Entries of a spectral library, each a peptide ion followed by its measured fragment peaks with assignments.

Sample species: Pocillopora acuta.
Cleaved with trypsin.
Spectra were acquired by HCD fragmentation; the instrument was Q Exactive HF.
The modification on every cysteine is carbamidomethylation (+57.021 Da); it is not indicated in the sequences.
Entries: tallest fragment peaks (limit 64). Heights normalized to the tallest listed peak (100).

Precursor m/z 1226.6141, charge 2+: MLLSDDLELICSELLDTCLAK
175.119 [35]
183.149 [24]
201.124 [17] y2-NH3
211.144 [27]
215.141 [16]
217.137 [32] a2
228.134 [20]
242.150 [15]
245.132 [35] b2
250.144 [17]
251.068 [17]
263.105 [28]
299.170 [24]
304.109 [59]
319.174 [16]
335.220 [17]
358.215 [18] b3
390.207 [19]
412.254 [24]
431.178 [20] LSDD internal
511.323 [24]
512.282 [16]
553.272 [28]
592.310 [37] y5
658.360 [65]
659.352 [24]
675.296 [20] b6
707.338 [26] y6
753.392 [58]
786.371 [24]
804.345 [24]
820.410 [21] y7
866.478 [41]
868.477 [30]
899.429 [22] b8-H2O
917.430 [31] b8
933.489 [21] y8
965.554 [33]
966.543 [16]
1030.500 [21] b9
1036.591 [38]
1037.562 [28]
1062.534 [19] y9
1149.564 [27] y10
1164.640 [38]
1165.629 [29]
1208.581 [21]
1218.604 [15]
1233.602 [15]
1277.684 [22]
1309.617 [100] y11
1348.755 [38]
1362.594 [16]
1363.600 [16]
1398.783 [46]
1400.749 [20]
1413.714 [22]
1422.697 [61] y12
1424.687 [19]
1451.714 [16]
1535.787 [39] y13
1610.859 [17]
1664.831 [32] y14
1665.806 [27]
Certainty: probable